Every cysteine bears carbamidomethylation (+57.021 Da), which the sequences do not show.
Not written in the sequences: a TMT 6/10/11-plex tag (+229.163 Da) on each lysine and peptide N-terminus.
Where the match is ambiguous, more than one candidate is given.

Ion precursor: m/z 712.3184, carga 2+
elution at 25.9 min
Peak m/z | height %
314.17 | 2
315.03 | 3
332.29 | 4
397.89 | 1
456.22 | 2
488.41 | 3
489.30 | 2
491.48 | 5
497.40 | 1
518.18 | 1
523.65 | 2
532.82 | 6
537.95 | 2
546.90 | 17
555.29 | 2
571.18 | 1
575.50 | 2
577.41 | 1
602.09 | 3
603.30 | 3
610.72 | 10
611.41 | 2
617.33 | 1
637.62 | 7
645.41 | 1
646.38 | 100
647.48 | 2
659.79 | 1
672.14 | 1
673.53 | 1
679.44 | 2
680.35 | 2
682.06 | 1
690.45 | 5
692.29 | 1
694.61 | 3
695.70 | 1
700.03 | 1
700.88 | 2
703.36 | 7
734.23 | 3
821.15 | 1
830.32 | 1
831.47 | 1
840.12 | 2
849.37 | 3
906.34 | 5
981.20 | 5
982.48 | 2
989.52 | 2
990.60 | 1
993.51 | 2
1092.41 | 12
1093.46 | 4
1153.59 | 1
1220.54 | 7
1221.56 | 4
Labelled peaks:
  315.03 y3-NH3
  332.29 y3
  603.30 b3
  690.45 y6
  703.36 parent-H2O++
  734.23 b4
  849.37 b5
  906.34 b6
  1092.41 b7
  1093.46 b7 M+1
  1220.54 b8
  1221.56 b8 M+1
Top hit: CVNMDGWQAN
Match probability: 0.99
Formula: C56[13C]4H91N16[15N]O19S2
Calculated monoisotopic mass: 1422.6223 Da
Precursor mass error: -0.0 ppm
Matched intensity: 22%
Cleavages seen: 6 of 9
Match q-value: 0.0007
Species: Homo sapiens
Precursor neutral mass: 1422.622 Da
Order taken from the database: C1-N3, A9-N10

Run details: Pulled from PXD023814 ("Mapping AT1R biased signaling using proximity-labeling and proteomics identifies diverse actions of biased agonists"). The origin of the sample is Homo sapiens. Doxycycline-induced AT1R-APEX cells, biotin-phenol/H2O2 labeling, TCA precipitation, streptavidin enrichment, LysC/trypsin on-bead digestion, SL-TMT labeling and pooling, Sep-Pak C18; Orbitrap Fusion / Fusion Lumos LC-MS/MS. Sample conditions: material: cells (streptavidin-enriched proximity-labeled proteins); genotype: doxycycline-inducible AT1R-APEX overexpression; extract: biotin-streptavidin enrichment; method: TMT multiplexed labeling, Orbitrap. Proteolysis was carried out with trypsin. The method of fragmentation was CID. Fragments were measured at unit resolution, so match them within 0.5 m/z.